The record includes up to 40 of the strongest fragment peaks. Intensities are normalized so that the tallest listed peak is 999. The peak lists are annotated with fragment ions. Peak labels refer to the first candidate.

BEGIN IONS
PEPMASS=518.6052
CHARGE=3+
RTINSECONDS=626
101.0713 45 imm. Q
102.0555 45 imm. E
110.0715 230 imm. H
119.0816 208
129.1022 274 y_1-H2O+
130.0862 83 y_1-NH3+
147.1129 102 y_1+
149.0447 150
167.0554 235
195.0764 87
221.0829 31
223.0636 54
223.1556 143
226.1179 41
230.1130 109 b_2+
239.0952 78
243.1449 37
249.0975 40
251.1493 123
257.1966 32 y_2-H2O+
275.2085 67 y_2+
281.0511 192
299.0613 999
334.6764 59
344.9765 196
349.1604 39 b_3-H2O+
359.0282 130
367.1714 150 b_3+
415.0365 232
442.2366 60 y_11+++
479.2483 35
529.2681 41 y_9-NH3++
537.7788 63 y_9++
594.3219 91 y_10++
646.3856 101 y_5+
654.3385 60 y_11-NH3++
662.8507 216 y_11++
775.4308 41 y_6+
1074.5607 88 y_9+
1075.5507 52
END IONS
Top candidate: TQHIGNQEENKKK
Confidence in the match: 99%
Competing matches: n/a
Monoisotopic mass: 1552.7958 Da
Precursor mass error: -1.3 ppm
Share of listed intensity explained: 38%
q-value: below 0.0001

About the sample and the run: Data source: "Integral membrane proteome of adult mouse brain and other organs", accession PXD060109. Organism: Mus musculus. Sample conditions: genotype: wild type; material: lung; extract: integral membrane fraction (carbonate-extracted); time: adult. Protein digestion was performed with trypsin.